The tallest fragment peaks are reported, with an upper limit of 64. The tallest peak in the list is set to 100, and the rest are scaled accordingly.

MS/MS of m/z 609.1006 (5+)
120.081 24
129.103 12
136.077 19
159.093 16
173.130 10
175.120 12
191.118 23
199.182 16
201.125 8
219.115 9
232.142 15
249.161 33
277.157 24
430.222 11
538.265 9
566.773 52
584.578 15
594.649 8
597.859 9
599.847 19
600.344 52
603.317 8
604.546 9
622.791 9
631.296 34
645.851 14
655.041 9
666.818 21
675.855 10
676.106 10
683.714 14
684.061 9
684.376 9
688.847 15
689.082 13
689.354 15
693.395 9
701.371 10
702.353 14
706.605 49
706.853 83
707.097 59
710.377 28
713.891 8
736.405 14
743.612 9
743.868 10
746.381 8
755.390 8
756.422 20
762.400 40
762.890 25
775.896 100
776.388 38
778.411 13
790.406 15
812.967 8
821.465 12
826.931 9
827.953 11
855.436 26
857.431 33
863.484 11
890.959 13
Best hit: AFAGVRPLHRSDSEWAEGSEGGRVEEGR
Confidence in the match: 90%
PTMs: none
Precursor mass error: +5.5 ppm
Share of listed intensity explained: 27%
Bond coverage: 9 of 27
Protein's organism: Acididesulfobacillus acetoxydans
Precursor neutral mass: 3040.467 Da
Order not fixed by the main ion series: A1-F2, A3-E14, S19-E20, G21-E26
Fragment ions: 175.120 = y1, 232.142 = y2, 430.222 = y8^2, 538.265 = y10^2, 566.773 = y11^2, 631.296 = y12^2, 666.818 = y13^2, 219.115 = b2, 762.400 = b14^2, 855.436 = b15^2, 890.959 = b16^2, 622.791 = y12-NH3^2, 645.851 = b12-NH3^2, 689.354 = b13-NH3^2, 191.118 = a2, 120.081 = immonium F, 159.093 = immonium W

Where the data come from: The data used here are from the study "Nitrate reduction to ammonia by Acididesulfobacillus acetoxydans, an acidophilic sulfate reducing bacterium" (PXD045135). The analysed material came from Acididesulfobacillus acetoxydans. Conditions of this sample: strain: DSM 29876; material: cells; medium: anoxic basal medium with glycerol and yeast extract; time: mid-exponential phase; treatment: sulfate as electron acceptor (20 mM sulfate). The protease used was trypsin. Spectra were acquired by HCD fragmentation; the instrument was Orbitrap Exploris 480.